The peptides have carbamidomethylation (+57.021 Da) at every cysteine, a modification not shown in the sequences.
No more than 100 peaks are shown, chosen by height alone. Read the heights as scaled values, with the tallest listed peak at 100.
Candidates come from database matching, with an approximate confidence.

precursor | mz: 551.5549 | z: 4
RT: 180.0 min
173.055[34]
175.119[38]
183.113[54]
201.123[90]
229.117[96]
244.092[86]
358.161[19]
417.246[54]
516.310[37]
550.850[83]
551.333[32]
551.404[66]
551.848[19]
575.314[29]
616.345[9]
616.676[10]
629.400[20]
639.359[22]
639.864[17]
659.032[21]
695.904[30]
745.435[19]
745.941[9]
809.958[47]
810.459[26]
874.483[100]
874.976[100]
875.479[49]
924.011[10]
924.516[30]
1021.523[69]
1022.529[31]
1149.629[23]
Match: LDGAVEEVIKKGGYDLVLER [high]
Calculated monoisotopic mass: 2202.1896 Da | Precursor mass error: +0.4 ppm | Share of listed intensity explained: 69% | Bonds covered: 13 of 19 | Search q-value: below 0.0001 | Organism: Pseudomonas putida | Order not fixed by the main ion series: L1-D2, G3-A4, G12-D15, L18-E19
Ions assigned:
874.483,y15 2+
229.117,b2
201.123,a2
244.092,int(DGA)
1021.523,y9
417.246,y3
809.958,y14 2+
175.119,y1
516.310,y4
173.055,int(DG)
1022.529,y9 isotope
695.904,y12 2+
575.314,y10 2+
810.459,y14 2+ isotope
1149.629,y10
639.359,y11 2+
659.032,y18 3+
629.400,y5
358.161,int(VEE)
745.435,y13 2+
639.864,y11 2+ isotope
924.011,y16 2+
616.676,y16 3+ isotope
745.941,y13 2+ isotope
616.345,y16 3+

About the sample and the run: The sample originates from Pseudomonas putida KT2440. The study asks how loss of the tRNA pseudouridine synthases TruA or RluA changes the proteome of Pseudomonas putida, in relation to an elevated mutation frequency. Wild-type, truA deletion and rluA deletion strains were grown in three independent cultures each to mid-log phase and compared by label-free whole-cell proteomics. Conditions of this sample: strain: PaW85 (KT2440 isogenic); material: whole cells; genotype: rluA deletion; medium: M9 glucose + casamino acids; time: mid-log phase. Peptides were generated by digestion with trypsin. The instrument was LTQ Orbitrap XL.